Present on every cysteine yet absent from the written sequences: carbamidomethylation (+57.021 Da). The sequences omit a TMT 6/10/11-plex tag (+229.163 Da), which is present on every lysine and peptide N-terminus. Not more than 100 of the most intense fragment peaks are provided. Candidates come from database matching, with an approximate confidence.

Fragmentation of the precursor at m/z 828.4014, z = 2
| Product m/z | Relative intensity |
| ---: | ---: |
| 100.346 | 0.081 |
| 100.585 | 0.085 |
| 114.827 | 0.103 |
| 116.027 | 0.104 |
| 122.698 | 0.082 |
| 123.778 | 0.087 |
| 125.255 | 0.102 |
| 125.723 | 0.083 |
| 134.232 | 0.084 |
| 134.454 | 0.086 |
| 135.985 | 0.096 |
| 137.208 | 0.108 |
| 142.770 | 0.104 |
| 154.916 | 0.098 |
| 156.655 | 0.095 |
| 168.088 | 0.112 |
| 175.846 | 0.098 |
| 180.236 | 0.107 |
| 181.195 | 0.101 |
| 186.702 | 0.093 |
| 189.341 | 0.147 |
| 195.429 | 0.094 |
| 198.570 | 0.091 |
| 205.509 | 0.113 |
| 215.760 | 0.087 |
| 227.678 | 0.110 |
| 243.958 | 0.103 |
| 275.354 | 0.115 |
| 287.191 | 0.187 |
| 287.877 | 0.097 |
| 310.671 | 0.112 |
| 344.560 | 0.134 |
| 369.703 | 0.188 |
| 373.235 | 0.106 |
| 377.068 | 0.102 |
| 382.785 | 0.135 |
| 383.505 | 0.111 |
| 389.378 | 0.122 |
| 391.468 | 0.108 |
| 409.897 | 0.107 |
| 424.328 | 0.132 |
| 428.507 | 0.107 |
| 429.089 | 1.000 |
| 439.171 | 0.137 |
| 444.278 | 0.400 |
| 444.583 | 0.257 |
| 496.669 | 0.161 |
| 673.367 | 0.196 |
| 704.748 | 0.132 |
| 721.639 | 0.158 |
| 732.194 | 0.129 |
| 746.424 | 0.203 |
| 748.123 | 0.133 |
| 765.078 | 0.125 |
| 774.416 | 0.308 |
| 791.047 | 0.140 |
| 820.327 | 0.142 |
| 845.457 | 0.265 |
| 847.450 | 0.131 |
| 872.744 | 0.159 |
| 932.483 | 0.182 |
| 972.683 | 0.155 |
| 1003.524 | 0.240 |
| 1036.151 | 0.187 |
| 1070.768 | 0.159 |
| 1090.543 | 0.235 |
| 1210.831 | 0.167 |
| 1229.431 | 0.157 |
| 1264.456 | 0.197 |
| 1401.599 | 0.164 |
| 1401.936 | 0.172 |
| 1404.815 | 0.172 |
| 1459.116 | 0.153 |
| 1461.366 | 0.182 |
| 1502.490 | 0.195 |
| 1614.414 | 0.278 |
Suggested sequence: GPSTTTASASASNSTS, highly likely, 90%
Modified residues: only the fixed ones
Calculated mass: 1654.7849 Da
Precursor mass error: +2.0 ppm
Intensity explained: 16%
Bonds covered: 7 of 15
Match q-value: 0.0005
Protein: Glycogen synthase kinase-3 beta (A0A3Q2FVV1)
Taxon: Cyprinodon variegatus
Neutral mass: 1654.788 Da
Order taken from the database: P2-T5, A11-S16
Annotation: b1 +G at 287.191 | b5 at 673.367 | b6 +T at 774.416 | b7 +A at 845.457 | b8 +S at 932.483 | b9 +A at 1003.524 | b10 +S at 1090.543 | a6 at 746.424

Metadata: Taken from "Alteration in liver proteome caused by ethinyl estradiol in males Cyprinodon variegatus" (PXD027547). Taxonomy: Cyprinodon variegatus. The sample: run type: fraction series; material: liver; sex: male; TMT mix: 5 ethinyl estradiol 100 ng/L pools and 5 solvent control (DMSO) pools; time: 7 days exposure. Cleavage enzyme: trypsin. Tandem mass spectra were obtained on LTQ Orbitrap Elite.